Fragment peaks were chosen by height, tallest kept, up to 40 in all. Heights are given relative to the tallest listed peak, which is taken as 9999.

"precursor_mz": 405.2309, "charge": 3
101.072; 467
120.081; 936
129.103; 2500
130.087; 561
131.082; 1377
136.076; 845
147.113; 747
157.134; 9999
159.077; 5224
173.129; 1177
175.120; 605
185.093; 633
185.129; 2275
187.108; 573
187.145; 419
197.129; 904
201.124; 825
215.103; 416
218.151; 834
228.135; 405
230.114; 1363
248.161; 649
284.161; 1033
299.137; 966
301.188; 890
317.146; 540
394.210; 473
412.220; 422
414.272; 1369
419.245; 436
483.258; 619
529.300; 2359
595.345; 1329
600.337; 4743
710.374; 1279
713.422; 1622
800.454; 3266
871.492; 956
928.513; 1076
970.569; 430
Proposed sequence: KDKEGTPPLTK (0.90)
Mods: none
Molecular formula: C53H92N14O18
Theoretical neutral mass: 1212.6714 Da
Precursor error: -0.4 ppm
Bonds covered: 4 of 10
Protein match: Histone-lysine N-methyltransferase 2A (Kmt2a, P55200)
Location: 330-340
Organism: Mus musculus
Precursor neutral mass: 1212.671 Da
Marked peaks: [(129.103, "y1-H2O"), (713.422, "y7"), (147.113, "y1"), (248.161, "y2"), (483.258, "b4-H2O"), (130.087, "y1-NH3"), (970.569, "y9")]

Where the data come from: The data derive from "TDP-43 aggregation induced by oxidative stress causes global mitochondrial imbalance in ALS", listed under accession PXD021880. Organism of origin: Mus musculus. Proteins were digested with trypsin. Acquired on Q Exactive HF. Fragment m/z values are singly charged equivalents where a charge could be assigned, and as recorded otherwise.